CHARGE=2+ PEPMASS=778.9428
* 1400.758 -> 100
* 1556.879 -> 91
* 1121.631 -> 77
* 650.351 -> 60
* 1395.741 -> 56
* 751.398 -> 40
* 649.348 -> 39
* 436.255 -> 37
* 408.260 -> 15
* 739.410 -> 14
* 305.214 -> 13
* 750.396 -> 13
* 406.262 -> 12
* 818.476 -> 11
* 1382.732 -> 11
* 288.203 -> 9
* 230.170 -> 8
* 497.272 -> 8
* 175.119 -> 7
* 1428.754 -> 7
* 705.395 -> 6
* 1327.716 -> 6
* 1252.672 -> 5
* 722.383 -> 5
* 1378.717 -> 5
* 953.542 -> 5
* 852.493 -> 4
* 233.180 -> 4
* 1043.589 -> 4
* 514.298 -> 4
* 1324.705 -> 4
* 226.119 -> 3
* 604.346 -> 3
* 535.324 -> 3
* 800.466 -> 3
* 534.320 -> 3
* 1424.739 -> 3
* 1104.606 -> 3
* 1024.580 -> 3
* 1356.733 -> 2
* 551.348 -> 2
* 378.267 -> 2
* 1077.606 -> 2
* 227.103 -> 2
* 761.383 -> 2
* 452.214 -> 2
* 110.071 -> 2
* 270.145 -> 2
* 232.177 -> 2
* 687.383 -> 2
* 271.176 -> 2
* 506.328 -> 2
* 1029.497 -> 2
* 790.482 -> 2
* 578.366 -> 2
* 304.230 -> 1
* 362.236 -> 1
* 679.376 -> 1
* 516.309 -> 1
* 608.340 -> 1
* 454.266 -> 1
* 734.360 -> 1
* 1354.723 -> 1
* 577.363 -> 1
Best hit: (+304.21)-MPATLPQPELR
Probability correct: 99%
Calculated mass: 1555.8717 Da
Share of listed intensity explained: 45%
Backbone bonds with an ion: 8 of 10
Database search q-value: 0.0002
From protein: Anoctamin (Ano10, A0ABK0LE79)
Position in protein: 819-829
Taxon: Rattus norvegicus
Observed mass: 1555.871 Da
Peaks accounted for:
mz,ion
1556.879,prec
1121.631,y10
436.255,b1
408.260,a1
739.410,y6
305.214,cleaved tag
818.476,b5
288.203,y2
497.272,y4-NH3
175.119,y1
705.395,b4
722.383,y6-NH3
953.542,y8
852.493,y7
1043.589,b7
514.298,y4
604.346,b3
800.466,b5-H2O
1104.606,y10-NH3
1024.580,y9
452.214,PQPE internal
270.145,PAT internal
687.383,b4-H2O
271.176,y2-NH3
790.482,a5
608.340,PATLPQ internal

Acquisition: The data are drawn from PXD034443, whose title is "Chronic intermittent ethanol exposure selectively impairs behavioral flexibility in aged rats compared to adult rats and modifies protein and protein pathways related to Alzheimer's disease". Organism(s): Rattus norvegicus. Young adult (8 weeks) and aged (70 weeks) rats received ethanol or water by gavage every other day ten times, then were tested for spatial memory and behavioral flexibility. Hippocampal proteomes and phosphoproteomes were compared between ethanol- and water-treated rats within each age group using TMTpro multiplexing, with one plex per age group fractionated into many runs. Sample conditions: material: hippocampus; time: young adult (8 weeks old at start); tmt mix: ethanol gavage and water gavage rats; fraction: 5. The protease used was trypsin. For these measurements the instrument was Q Exactive HF.